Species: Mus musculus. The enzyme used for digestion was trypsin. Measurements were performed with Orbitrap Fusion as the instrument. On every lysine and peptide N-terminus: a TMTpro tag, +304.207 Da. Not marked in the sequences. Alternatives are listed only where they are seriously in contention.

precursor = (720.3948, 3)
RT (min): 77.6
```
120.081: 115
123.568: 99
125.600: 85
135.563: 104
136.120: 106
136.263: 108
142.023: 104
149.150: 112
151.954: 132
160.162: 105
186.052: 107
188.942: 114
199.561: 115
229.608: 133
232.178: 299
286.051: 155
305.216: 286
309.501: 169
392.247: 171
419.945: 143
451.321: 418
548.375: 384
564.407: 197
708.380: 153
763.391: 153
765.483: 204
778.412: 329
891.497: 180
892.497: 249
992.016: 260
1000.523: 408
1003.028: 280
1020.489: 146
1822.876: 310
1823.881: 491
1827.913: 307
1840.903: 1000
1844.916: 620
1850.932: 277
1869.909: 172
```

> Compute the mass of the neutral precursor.
Take the m/z, subtract 1.00728, multiply what remains by 3, and you get 2158.163 Da.

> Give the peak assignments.
451.321: y1; 564.407: y2; 765.483: y4; 392.247: b1; 763.391: b4; 1020.489: b6; 120.081: imm. F; 305.216: tag ion

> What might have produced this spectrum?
{"SQNEQEAFRSNLK": 0.99}

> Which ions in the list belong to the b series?
b1, b4 and b6.

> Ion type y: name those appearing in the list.
y1, y2 and y4.

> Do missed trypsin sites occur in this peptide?
1, on the C-terminal side of R9.

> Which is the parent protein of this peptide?
Homer protein homolog 1 (Homer1, Q9Z2Y3), residues 327 to 339.